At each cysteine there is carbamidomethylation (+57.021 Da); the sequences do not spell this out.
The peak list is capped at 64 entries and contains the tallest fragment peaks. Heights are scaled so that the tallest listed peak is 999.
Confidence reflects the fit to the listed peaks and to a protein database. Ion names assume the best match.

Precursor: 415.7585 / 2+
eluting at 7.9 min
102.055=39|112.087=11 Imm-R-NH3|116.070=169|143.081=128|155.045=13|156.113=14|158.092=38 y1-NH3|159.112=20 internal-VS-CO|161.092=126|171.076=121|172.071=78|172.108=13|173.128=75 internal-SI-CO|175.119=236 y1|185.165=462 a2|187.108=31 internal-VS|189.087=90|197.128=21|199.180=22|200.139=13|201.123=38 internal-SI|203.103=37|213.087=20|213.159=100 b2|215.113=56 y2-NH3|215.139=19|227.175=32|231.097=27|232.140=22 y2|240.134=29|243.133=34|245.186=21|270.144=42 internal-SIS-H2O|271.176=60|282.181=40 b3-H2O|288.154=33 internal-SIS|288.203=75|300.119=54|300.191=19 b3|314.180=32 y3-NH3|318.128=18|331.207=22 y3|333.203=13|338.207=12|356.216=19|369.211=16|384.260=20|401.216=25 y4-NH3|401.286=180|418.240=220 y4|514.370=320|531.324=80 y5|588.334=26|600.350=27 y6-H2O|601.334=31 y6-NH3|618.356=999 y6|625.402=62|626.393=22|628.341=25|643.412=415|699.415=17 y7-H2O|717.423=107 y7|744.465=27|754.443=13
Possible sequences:
1. LVSISVGR (confidence 99%)
Monoisotopic mass: 829.5022 Da | Matched intensity: 53% | Cleavages seen: 7 of 7 | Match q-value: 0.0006 | Neutral mass: 829.502 Da

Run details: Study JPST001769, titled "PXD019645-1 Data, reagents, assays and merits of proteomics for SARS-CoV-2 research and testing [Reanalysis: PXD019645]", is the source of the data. For digestion, trypsin was used. The spectra were recorded on Orbitrap Fusion Lumos.